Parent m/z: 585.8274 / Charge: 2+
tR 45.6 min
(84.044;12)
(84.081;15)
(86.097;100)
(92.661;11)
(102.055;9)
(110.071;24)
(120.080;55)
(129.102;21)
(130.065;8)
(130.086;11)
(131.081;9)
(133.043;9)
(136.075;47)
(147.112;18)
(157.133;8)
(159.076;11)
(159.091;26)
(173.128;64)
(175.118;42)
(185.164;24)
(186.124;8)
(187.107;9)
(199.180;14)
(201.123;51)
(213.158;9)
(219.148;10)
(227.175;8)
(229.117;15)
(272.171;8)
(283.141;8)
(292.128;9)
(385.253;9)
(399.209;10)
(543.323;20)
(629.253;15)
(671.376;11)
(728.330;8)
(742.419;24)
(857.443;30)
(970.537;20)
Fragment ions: 86.097 immonium L/I | 173.128 a2 | 201.123 b2 | 175.118 y1 | 857.443 y8 | 742.419 y7 | 543.323 y5 | 229.117 internal LD | 199.180 internal LL-CO | 84.044 immonium Q-NH3 | 671.376 y6 | 159.076 internal SA | 131.081 internal SA-CO | 385.253 y3 | 227.175 internal LL
Match: SLLDAQSAPLR (confidence 99%)
Formula: C50H87N15O17 | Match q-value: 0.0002 | Protein match: Beta-lactoglobulin (LGB, P02754) | Species: Bos taurus

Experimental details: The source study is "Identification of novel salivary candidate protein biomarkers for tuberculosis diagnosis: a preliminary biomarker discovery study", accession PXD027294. The sample material stems from Homo sapiens. Salivary proteins methanol/chloroform precipitated, FASP trypsin digestion, C18 desalting; nanoLC C18 (60 min 6-40% acetonitrile gradient) on Q Exactive Orbitrap, top-10 data-dependent acquisition, positive mode. Conditions of this sample: material: saliva. Protease for the digest: trypsin. Fragmentation: HCD; instrument: Q Exactive.